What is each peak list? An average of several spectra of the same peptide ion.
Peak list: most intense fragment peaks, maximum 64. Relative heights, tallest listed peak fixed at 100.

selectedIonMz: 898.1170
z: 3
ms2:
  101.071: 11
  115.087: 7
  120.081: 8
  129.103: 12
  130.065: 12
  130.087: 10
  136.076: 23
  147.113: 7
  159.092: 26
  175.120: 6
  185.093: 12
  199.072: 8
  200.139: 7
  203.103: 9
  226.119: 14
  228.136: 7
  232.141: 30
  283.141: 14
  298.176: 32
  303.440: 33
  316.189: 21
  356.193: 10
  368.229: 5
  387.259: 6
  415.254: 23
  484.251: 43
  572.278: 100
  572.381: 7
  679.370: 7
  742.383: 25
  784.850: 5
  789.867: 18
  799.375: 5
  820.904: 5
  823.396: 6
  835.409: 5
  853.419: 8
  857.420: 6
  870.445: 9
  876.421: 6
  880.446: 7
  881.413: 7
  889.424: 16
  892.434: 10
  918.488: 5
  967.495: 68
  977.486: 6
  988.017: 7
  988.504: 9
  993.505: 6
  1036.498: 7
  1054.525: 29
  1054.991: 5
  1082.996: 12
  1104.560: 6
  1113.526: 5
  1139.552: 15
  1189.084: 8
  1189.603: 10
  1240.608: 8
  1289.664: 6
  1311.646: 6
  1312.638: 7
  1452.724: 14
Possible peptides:
#1 TTLVLGNAFDKEYWSPQGIPQDGR, probability 99%
Formula: C121H182N32O38
Calculated mass: 2691.3293 Da
Cleavages seen: 13 of 23
Order not fixed by the main ion series: G6-E12, G18-I19, P20-D22
Assigned peaks: 101.071 -> imm. Q; 120.081 -> imm. F; 136.076 -> imm. Y; 159.092 -> imm. W; 175.120 -> y1; 185.093 -> b2-18; 203.103 -> b2; 226.119 -> internal PQ; 232.141 -> y2; 283.141 -> internal PQG; 298.176 -> b3-18; 316.189 -> b3; 356.193 -> internal LGNA; 387.259 -> a4; 415.254 -> b4; 484.251 -> y9(2+); 572.278 -> y5; 742.383 -> y7; 853.419 -> y8-17; 870.445 -> y8; 892.434 -> prec-17(3+); 967.495 -> y9; 1036.498 -> y10-18; 1054.525 -> y10; 1082.996 -> y19(2+); 1139.552 -> y20(2+); 1189.084 -> y21(2+); 1189.603 -> y21(2+) M+1; 1240.608 -> y11; 1289.664 -> b12; 1452.724 -> b13

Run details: organism=Escherichia coli. Spectra were acquired by HCD fragmentation.